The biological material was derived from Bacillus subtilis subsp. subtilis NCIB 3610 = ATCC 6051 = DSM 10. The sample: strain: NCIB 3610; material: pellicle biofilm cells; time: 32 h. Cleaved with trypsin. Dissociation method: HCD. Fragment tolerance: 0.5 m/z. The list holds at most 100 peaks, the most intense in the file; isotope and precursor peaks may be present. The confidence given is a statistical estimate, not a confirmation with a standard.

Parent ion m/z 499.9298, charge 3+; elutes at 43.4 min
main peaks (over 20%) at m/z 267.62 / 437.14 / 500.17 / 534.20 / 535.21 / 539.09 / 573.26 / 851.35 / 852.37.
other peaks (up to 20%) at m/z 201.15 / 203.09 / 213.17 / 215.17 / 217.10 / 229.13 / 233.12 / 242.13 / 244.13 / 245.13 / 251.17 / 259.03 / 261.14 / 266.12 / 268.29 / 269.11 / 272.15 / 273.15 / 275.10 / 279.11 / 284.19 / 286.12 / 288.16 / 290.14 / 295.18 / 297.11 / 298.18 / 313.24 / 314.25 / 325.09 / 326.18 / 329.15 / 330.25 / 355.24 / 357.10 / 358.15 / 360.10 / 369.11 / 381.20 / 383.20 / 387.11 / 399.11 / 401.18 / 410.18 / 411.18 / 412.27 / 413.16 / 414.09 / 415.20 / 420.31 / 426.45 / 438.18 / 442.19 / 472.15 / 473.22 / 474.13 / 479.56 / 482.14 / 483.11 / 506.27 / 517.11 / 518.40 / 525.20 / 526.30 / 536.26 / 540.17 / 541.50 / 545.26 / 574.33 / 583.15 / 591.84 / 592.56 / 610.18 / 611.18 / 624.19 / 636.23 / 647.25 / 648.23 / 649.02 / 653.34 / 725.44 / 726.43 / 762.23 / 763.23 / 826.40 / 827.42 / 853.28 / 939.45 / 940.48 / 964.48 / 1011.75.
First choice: KLAPYYDLPFDR [confident]
Chemical formula: C72H104N16O19; Calculated mass: 1496.7664 Da; Explained intensity: 35%; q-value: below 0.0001; Observed mass: 1496.768 Da; Residues whose order the peaks leave open: K1-L2, D11-R12
Marked peaks: 242.13 b2, 267.62 y4^2, 290.14 y2, 295.18 b3-H2O, 313.24 b3, 410.18 b4, 437.14 y3, 534.20 y4, 535.21 y4 M+1, 573.26 b5, 574.33 b5 M+1, 647.25 y5, 762.23 y6, 763.23 y6 M+1, 851.35 b7, 964.48 b8